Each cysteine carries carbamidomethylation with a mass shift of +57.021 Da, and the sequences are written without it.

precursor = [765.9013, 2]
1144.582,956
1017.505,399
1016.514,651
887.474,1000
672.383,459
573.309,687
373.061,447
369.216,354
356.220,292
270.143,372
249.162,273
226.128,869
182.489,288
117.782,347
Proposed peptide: LSSVQESQVAQQAR [0.90]
Molecular formula: C62H107N21O24; Monoisotopic mass: 1529.7798 Da; Precursor error: +5.4 ppm; Cleavages seen: 5 of 13; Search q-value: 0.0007; Protein: Apolipoprotein C-III (APOC3, P02656); Organism: Homo sapiens; Observed mass: 1529.788 Da; Peptide ends: one end was not made by the enzyme; Order not shown by the fragments: L1-V4, S7-Q8, A10-R14
Fragment annotation:
- 270.143: b3-H2O
- 369.216: b4-H2O
- 573.309: y5
- 672.383: y6
- 887.474: y8
- 1016.514: y9
- 1144.582: y10

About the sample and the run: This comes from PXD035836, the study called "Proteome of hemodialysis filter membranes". The material is from Homo sapiens. Conditions of this sample: material: hemodialysis membrane eluate; clinical group: end stage renal disease; treatment: hemodialysis; extract: chaotropic buffer elution; time: day 5; method: Orbitrap Exploris 480 with FAIMS. Peptides were produced with trypsin as the protease. The method of fragmentation was HCD.